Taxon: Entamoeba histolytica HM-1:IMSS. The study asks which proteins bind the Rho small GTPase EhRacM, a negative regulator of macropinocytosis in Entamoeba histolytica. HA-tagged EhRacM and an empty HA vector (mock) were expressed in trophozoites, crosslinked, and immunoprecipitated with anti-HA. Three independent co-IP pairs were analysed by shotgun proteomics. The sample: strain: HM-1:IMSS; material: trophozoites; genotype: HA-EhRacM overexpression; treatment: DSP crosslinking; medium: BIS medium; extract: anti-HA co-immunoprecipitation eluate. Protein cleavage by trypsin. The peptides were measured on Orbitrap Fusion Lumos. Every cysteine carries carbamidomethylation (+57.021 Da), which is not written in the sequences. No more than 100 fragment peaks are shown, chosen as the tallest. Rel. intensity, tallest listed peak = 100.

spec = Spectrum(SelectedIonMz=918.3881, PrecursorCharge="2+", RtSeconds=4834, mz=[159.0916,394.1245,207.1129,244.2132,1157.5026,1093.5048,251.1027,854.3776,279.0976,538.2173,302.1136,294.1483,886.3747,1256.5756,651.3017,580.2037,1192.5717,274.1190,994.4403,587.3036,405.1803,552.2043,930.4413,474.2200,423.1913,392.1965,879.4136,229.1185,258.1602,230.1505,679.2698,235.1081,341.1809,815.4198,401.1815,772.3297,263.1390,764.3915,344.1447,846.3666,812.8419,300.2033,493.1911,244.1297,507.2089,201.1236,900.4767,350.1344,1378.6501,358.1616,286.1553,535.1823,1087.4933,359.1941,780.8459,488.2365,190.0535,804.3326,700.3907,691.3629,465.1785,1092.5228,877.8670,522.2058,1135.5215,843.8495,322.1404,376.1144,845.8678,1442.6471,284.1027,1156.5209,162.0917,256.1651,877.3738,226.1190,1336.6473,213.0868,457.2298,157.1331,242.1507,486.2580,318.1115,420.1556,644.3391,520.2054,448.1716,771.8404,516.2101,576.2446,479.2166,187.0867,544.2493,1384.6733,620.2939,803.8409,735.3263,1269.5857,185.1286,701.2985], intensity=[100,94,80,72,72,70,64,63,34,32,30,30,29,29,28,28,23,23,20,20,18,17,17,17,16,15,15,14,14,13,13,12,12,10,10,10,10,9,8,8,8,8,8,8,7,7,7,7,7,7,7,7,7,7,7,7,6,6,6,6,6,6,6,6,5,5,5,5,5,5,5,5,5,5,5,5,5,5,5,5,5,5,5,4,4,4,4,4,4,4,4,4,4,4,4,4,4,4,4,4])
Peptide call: DYDWVYDDIIDEM[+15.9949]K, confident, 99%
Mass error: +0.5 ppm
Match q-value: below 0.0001
Source protein: Sulfotransferase (EHI_092490, C4LV11)
Protein positions: 234-247
Labelled peaks: y2 (294.1483); y3 (423.1913); y4 (538.2173); y5 (651.3017); y6 (764.3915); y7 (879.4136); y8 (994.4403); y9 (1157.5026); y10 (1256.5756); y11 (1442.6471); b2 (279.0976); b3 (394.1245); b4 (580.2037); b5 (679.2698); y2-CH4SO (230.1505); y3-CH4SO (359.1941); y3-H2O (405.1803); y4-CH4SO (474.2200); y4-H2O (520.2054); y5-CH4SO (587.3036); y6-CH4SO (700.3907); y7-CH4SO (815.4198); y8-CH4SO (930.4413); y9-CH4SO (1093.5048); y10-CH4SO (1192.5717); y11-CH4SO (1378.6501); b3-H2O (376.1144); a2 (251.1027); internal DI-CO (201.1236); internal DI (229.1185); internal WV-CO (258.1602); internal VY (263.1390); internal DW-CO (274.1190); internal WV (286.1553); internal DW (302.1136); internal DDI (344.1447); internal IDE (358.1616); internal DWV (401.1815); internal DDII (457.2298); internal YDW (465.1785); internal VYDD (493.1911); internal YDDI (507.2089); W immonium (159.0916)